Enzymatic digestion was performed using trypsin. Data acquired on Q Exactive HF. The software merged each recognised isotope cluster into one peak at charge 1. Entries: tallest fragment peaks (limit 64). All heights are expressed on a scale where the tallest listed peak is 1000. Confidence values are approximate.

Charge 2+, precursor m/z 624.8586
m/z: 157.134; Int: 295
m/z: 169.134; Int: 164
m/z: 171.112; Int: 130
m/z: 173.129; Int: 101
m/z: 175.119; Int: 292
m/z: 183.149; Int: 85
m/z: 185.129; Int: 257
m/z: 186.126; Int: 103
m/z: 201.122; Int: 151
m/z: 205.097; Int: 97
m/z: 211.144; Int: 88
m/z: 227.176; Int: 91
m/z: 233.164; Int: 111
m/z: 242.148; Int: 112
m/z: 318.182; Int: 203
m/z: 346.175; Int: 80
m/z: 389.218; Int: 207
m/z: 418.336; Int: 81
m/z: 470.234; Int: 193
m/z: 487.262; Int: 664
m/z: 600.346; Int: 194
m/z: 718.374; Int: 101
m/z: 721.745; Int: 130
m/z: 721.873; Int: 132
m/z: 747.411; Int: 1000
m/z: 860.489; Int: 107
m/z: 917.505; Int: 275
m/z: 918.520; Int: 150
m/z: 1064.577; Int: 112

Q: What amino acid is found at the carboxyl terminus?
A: That is arginine (R).

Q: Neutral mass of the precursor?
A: Multiplying (m/z − 1.00728) by 2 gives a neutral mass of 1247.703 Da.

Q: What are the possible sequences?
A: ALFGIFIPSQR 0.99

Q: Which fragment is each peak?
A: 175.119 [y1], 487.262 [y4], 600.346 [y5], 747.411 [y6], 860.489 [y7], 917.505 [y8], 1064.577 [y9], 185.129 [b2], 389.218 [b4], 470.234 [y4-NH3], 157.134 [a2], 171.112 [int GI], 183.149 [int IP-CO], 205.097 [int FG], 211.144 [int IP], 318.182 [int LFG]